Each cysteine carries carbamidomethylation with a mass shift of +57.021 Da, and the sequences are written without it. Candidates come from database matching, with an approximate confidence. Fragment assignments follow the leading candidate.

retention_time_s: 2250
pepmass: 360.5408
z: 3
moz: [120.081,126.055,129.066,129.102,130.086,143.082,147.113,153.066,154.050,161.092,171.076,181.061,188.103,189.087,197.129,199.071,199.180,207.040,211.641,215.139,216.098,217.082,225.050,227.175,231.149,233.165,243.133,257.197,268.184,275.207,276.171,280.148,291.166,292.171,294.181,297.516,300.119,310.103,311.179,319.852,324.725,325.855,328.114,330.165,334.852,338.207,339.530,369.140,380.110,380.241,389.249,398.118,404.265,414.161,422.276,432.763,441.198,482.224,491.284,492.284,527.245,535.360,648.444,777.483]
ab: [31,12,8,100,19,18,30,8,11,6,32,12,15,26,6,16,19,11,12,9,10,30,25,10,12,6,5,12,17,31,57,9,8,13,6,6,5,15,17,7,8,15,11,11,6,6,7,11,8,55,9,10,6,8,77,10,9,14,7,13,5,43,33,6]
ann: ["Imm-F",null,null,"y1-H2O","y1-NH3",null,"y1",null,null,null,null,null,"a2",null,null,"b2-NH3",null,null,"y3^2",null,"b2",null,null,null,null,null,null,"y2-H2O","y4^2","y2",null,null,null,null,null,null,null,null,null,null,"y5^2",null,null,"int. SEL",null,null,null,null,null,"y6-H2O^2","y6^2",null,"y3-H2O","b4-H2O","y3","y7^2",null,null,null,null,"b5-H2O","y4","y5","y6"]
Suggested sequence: NTSELLFKK
ID confidence: very high
PTMs: none; Molecular formula: C49H82N12O15; Calculated monoisotopic mass: 1078.6023 Da; Matched intensity: 52%; Bond coverage: 7 of 8; Protein match: Oxidoreductase NAD-binding domain-containing protein 1 (OXNAD1, Q96HP4); Taxon: Homo sapiens; Precursor neutral mass: 1078.601 Da

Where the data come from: The biological source of the sample is Homo sapiens. Digestion protease: trypsin. Peptide fragmentation: HCD.